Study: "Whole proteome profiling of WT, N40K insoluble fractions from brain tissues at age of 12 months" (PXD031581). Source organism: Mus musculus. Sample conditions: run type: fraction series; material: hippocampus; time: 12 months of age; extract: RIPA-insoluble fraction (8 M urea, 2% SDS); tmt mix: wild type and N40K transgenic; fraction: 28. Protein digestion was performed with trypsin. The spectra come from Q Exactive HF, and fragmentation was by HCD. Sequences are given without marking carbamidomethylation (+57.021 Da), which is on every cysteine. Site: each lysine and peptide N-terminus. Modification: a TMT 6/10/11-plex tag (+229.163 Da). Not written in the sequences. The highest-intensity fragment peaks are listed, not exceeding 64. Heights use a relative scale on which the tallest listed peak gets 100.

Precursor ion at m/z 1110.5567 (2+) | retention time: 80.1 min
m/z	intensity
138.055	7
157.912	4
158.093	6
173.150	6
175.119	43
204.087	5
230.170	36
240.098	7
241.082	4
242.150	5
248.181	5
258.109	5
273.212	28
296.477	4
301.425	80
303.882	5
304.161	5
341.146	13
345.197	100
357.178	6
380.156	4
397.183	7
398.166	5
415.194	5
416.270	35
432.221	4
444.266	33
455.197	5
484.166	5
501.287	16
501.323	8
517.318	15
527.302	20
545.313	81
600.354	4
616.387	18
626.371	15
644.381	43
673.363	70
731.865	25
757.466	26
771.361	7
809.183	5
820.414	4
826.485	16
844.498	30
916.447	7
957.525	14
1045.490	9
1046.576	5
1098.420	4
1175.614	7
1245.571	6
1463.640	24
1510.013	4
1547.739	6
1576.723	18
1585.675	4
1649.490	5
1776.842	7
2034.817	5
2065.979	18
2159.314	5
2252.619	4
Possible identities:
1. DVTVLSMAEEQDLQQER - secure, 99%
Modifications: only the fixed ones | Formula: C89[13C]4H155N24[15N]O35S | Calculated mass: 2219.0943 Da | Precursor error: +2.1 ppm | Bonds covered: 14 of 16 | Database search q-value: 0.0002 | Neutral mass: 2219.099 Da
Explained peaks: y1-NH3 158.09; y1 175.12; tag ion 230.17; internal EQ-H2O 240.10; internal LQ 242.15; internal EQ 258.11; y2 304.16; b1 345.20; internal QDL 357.18; y3-NH3 415.19; a2 416.27; y3 432.22; b2 444.27; a3 517.32; b3-H2O 527.30; b3 545.31; a4 616.39; b4-H2O 626.37; b4 644.38; y5 673.36; b5 757.47; y6-NH3 771.36; b6-H2O 826.49; b6 844.50; y7 916.45; b7-H2O 957.53; y8 1045.49; b8 1046.58; b9 1175.61; y10 1245.57; y12 1463.64; b12 1547.74; y13 1576.72; y15 1776.84